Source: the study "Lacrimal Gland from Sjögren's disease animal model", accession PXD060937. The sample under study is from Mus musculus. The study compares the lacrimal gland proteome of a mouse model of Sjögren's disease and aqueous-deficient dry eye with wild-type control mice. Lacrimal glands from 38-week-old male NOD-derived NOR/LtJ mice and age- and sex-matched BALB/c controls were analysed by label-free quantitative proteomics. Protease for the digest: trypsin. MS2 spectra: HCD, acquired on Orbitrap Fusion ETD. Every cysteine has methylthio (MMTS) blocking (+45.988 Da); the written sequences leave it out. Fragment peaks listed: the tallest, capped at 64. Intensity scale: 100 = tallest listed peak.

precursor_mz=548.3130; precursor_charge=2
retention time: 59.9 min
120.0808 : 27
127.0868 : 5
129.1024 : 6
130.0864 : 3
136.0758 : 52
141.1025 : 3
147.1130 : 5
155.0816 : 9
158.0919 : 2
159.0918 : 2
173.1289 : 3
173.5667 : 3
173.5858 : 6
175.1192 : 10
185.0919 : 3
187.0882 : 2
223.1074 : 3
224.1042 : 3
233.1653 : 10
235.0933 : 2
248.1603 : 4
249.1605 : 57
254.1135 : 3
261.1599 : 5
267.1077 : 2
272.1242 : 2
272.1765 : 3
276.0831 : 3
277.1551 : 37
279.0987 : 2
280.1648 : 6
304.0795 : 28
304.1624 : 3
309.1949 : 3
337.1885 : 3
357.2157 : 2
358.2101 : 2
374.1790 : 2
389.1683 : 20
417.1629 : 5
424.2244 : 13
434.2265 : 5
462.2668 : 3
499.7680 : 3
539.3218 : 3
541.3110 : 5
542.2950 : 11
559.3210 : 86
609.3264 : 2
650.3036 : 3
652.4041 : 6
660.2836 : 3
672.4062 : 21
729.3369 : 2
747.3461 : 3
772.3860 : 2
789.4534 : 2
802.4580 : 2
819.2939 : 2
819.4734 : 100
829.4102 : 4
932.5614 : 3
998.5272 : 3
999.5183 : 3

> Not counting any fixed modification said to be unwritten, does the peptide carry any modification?
The answer is no.

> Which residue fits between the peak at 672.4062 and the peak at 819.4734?
Observed 147.0672, residue mass 147.0684, matched to phenylalanine (F).

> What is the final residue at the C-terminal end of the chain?
Residue: arginine (R).

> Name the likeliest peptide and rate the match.
YIFIPSSIR (0.99)

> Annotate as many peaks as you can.
- imm. F, 120.0808
- imm. Y, 136.0758
- y1-NH3, 158.0919
- y1, 175.1192
- PS internal, 185.0919
- IF-CO internal, 233.1653
- a2, 249.1605
- PSS-H2O internal, 254.1135
- IF internal, 261.1599
- PSS internal, 272.1242
- b2, 277.1551
- y5++, 280.1648
- y3-NH3, 358.2101
- b3, 424.2244
- y4, 462.2668
- y5-H2O, 541.3110
- y5-NH3, 542.2950
- y5, 559.3210
- y6, 672.4062
- y7, 819.4734
- y8, 932.5614

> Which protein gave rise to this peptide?
Alpha-N-acetylgalactosaminide alpha-2,6-sialyltransferase 2 (St6galnac2, P70277), residues 226 to 234.

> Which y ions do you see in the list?
y1, y4, y5, y6, y7 and y8.

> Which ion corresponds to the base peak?
m/z 819.4734: y7, the last 7 residues (FIPSSIR), charge 1+.

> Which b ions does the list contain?
b2 and b3.